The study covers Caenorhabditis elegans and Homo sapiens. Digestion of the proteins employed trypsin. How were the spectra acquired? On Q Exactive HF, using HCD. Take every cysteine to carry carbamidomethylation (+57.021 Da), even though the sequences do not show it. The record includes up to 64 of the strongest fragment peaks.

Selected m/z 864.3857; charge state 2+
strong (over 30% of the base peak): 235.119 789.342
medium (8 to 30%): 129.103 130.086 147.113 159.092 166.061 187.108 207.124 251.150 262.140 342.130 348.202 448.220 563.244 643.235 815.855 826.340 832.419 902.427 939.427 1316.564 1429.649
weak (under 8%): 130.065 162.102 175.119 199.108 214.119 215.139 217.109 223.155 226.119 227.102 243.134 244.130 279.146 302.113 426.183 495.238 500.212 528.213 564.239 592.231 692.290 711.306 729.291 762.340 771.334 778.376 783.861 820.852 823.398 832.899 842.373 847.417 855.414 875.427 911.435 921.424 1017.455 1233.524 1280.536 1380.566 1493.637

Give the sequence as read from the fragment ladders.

The precursor at m/z 864.3857 with charge 2+ has a neutral mass of 1726.757 Da.

y ions, from the C-terminus, starting at water plus a proton (19.018):
y1 147.113: +128.095 = K
y2 262.140: +115.027 = D
y3 448.220: +186.080 = W
y4 563.244: +115.024 = D
y5 692.290: +129.046 = E
y6 789.342: +97.052 = P
y7 902.427: +113.085 = L/I
y8 1017.455: +115.028 = D
y10 1233.524: +216.069 = a gap, perhaps D + T, or E + S
y11 1380.566: +147.042 = M(+15.99)
y12 1493.637: +113.071 = L/I
Spacing between the final y ion and MH+: 234.13 = a gap, perhaps H + P

Start at 1.007 (a proton) and follow the b series from the N-terminus:
b2 235.119: +234.112 = a gap, perhaps A + Y, or F + S, or H + P
b3 348.202: +113.083 = L/I
b4 495.238: +147.036 = M(+15.99)
b6 711.306: +216.068 = a gap, perhaps D + T, or E + S
b7 826.340: +115.034 = D
b8 939.427: +113.087 = L/I
b ion 1280.536: +341.109 = unidentified residues
Step from the final b ion to the whole peptide (MH+ - H2O): 429.22 = unidentified residues

That gives [234.112 Da]LM[+15.9949][216.068 Da]DLPEDWDK; these steps do not settle the rest. I and L are not distinguished.

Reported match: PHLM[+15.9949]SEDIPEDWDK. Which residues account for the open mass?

234.112 Da is PH, whose residues add up to 234.112.
216.068 Da is SE, whose residues add up to 216.075.
Calculated mass 1726.751 Da; observed 1726.757 Da.

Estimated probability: 0.99
Annotation:
| m/z | ion |
|---|---|
| 129.103 | y1-18 |
| 130.086 | y1-17 |
| 147.113 | y1 |
| 159.092 | Imm-W |
| 199.108 | int. PE-28 |
| 207.124 | a2 |
| 217.109 | b2-18 |
| 223.155 | int. HL-28 |
| 227.102 | int. PE |
| 235.119 | b2 |
| 244.130 | y2-18 |
| 251.150 | int. HL |
| 262.140 | y2 |
| 302.113 | int. DW |
| 342.130 | int. PED |
| 348.202 | b3 |
| 448.220 | y3 |
| 495.238 | b4 |
| 528.213 | int. PEDW |
| 563.244 | y4 |
| 643.235 | int. PEDWD |
| 692.290 | y5 |
| 711.306 | b6 |
| 762.340 | b7-64 |
| 771.334 | y6-18 |
| 783.861 | y13-64^2 |
| 789.342 | y6 |
| 815.855 | y13^2 |
| 826.340 | b7 |
| 875.427 | b8-64 |
| 902.427 | y7 |
| 911.435 | a8 |
| 921.424 | b8-18 |
| 939.427 | b8 |
| 1017.455 | y8 |
| 1233.524 | y10 |
| 1280.536 | b11 |
| 1316.564 | y11-64 |
| 1380.566 | y11 |
| 1429.649 | y12-64 |
| 1493.637 | y12 |